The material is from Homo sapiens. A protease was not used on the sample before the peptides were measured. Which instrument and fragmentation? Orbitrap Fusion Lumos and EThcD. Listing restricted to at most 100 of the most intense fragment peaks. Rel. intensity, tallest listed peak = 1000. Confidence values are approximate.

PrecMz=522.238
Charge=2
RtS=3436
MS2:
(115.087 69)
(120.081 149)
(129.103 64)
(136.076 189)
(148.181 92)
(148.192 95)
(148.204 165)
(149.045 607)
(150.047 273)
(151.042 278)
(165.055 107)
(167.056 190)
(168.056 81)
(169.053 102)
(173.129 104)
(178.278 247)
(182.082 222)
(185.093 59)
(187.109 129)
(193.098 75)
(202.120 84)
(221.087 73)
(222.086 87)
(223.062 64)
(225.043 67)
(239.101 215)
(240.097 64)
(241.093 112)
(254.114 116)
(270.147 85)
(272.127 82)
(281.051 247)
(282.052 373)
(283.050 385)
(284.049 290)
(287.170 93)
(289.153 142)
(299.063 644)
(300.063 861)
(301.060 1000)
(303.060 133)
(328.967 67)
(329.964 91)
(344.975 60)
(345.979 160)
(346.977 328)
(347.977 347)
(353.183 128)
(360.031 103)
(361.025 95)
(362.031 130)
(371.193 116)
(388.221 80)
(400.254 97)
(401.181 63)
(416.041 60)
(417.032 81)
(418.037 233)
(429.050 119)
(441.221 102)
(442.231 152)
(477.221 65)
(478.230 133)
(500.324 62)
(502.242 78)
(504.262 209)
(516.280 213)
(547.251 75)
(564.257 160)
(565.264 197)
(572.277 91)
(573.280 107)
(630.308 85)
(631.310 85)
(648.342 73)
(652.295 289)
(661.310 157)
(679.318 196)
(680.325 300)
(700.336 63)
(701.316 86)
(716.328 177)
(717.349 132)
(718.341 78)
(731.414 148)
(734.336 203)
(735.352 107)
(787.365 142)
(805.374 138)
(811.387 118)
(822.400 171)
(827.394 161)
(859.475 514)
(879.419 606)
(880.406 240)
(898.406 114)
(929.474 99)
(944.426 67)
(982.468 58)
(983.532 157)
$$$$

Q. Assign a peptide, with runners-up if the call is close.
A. ESFPSSVAGY, almost certain

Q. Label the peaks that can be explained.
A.
120.08 immonium F
136.08 immonium Y
182.08 y1
239.10 y2
254.11 int(PSS-18)
272.13 int(PSS)
371.19 int(PSSV)
442.23 int(PSSVA)
477.22 c4-1
478.23 c4
564.26 c5-1
565.26 c5
652.30 c6
680.33 y7
716.33 b7-18
734.34 b7
787.37 b8-18
805.37 b8
822.40 c8
827.39 y8
879.42 c9
898.41 z9

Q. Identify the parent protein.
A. Cyclin-dependent kinase 13 (CDK13, Q14004), residues 1398 to 1407.

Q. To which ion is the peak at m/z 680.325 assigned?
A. m/z 680.325 corresponds to y7, i.e. the last 7 residues (PSSVAGY), charge 1+.

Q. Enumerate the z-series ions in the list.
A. z9.